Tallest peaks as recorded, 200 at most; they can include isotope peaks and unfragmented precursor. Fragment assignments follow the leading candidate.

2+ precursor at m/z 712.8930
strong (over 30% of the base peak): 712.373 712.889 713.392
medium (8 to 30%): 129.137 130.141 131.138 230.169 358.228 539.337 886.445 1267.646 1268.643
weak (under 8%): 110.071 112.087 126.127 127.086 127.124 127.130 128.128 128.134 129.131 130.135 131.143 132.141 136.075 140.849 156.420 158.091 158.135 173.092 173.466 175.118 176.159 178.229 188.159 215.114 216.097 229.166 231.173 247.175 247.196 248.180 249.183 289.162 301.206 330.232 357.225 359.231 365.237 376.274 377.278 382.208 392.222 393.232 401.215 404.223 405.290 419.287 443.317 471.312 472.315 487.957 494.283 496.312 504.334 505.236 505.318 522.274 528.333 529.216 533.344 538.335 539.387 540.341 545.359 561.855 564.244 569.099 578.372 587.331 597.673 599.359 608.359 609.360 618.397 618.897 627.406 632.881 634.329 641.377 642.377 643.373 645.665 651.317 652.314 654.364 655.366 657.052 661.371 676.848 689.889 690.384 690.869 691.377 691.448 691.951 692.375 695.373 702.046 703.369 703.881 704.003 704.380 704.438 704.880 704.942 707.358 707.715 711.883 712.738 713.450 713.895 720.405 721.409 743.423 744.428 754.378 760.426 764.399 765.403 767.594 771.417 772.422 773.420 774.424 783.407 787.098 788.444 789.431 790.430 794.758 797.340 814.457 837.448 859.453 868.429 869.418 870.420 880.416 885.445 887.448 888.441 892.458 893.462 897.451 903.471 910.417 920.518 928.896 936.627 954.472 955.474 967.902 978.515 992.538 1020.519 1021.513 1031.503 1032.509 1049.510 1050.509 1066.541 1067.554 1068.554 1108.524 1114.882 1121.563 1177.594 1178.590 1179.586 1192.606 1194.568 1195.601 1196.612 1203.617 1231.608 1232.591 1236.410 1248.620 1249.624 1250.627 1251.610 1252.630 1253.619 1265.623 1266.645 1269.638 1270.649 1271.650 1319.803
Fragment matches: reporter ion = 126.127, reporter ion = 127.124, reporter ion = 127.130, reporter ion = 128.128, reporter ion = 128.134, reporter ion = 129.131, reporter ion = 129.137, reporter ion = 130.135, reporter ion = 130.141, reporter ion = 131.138, reporter ion = 131.143, reporter ion isotope = 132.141, imm Y = 136.075, intact tag = 230.169, intact tag isotope = 231.173, a1 = 330.232, b1 = 358.228, b1 isotope = 359.231, y1 = 376.274, y1 isotope = 377.278, a2 = 443.317, b2 = 471.312, b2 isotope = 472.315, b3 = 528.333, y2 = 539.337, y2 isotope = 540.341, b4 = 642.377, y3 = 654.364, y3 isotope = 655.366, p-H2O(2+) = 703.881, p-NH3(2+) = 704.380, p-NH3(2+) isotope = 704.880, p(2+) = 712.889, p(2+) isotope = 713.392, p(2+) 2nd isotope = 713.895, a5 = 743.423, a5 isotope = 744.428, b5 = 771.417, b5 isotope = 772.422, b5 2nd isotope = 773.420, b5 3rd isotope = 774.424, y4 = 783.407, b6-H2O = 868.429, b6-NH3 = 869.418, b6-NH3 isotope = 870.420, y5-NH3 = 880.416, b6 = 886.445, b6 isotope = 887.448, y5 = 897.451, y6 = 954.472, y6 isotope = 955.474, a7 = 1021.513, b7-H2O = 1031.503, b7-H2O isotope = 1032.509, b7 = 1049.510, b7 isotope = 1050.509, y7 = 1067.554, y7 isotope = 1068.554
Top candidate: [TMT6plex]-QLGNEN[Deamidated]YK[TMT6plex]
ID confidence: confident, 99%
Elemental formula: C57[13C]8H103N13[15N]2O20; Error: +0.1 ppm; Matched intensity: 71%; Source protein: Putative heat shock protein (CTHT_0055270, G0SBY8); Location: 262-269; Organism: Chaetomium thermophilum; Neutral mass: 1423.771 Da; Residues the ladder does not order: none

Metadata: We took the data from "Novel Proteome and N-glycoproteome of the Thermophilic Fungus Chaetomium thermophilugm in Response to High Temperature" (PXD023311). Sample: Thermochaetoides thermophila. Sample conditions: strain: CGMCC 3.17990; material: mycelium; medium: CCM medium; time: 3 days growth; temperature: 30, 50 and 55 °C mixed in one TMT set; fraction: 10. Digest: trypsin. Instrument used: Q Exactive Plus. Fragmentation used: HCD.